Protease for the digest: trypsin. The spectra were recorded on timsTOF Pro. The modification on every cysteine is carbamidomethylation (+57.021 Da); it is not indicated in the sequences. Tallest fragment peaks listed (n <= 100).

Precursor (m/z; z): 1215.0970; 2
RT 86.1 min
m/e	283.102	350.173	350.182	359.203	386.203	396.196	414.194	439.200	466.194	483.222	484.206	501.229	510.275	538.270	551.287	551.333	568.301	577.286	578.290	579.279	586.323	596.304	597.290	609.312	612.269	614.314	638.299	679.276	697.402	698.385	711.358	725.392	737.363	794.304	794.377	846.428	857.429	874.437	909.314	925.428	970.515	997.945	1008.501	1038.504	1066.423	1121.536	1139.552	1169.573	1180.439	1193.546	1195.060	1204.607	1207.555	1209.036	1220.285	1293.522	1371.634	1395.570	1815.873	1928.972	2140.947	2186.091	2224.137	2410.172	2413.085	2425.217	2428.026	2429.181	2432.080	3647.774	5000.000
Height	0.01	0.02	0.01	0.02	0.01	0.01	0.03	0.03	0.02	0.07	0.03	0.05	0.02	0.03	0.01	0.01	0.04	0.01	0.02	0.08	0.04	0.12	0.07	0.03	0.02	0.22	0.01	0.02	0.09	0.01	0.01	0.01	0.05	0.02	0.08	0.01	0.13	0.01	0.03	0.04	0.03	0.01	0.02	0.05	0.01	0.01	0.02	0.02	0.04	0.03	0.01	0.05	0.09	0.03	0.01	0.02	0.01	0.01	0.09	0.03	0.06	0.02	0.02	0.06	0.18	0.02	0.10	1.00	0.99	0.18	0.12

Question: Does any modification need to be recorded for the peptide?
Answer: Negative.

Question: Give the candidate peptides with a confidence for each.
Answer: {"ENGISIPYSYTSFICPIQSPR": "99%"}

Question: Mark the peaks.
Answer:
mz,ion
283.102,b3-H2O
359.203,y3
386.203,a4
414.194,b4
483.222,b5-H2O
484.206,b5-NH3
501.229,b5
586.323,a6
596.304,b6-H2O
597.290,b6-NH3
612.269,internal PYSYT
614.314,b6
697.402,y6
711.358,b7
857.429,y7
874.437,b8
970.515,y8
1008.501,y17^2+
1204.607,y10
1207.555,b11-H2O
1815.873,y15
1928.972,y16
2186.091,y19
2429.181,p

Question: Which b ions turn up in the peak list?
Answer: b4, b5, b6, b7 and b8.

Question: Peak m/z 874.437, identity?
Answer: m/z 874.437 is due to b8, that is, the first 8 residues (ENGISIPY), charge 1+.

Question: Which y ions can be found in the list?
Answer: y3, y6, y7, y8, y10, y15, y16, y17 and y19.

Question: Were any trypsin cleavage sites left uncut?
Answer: None were missed.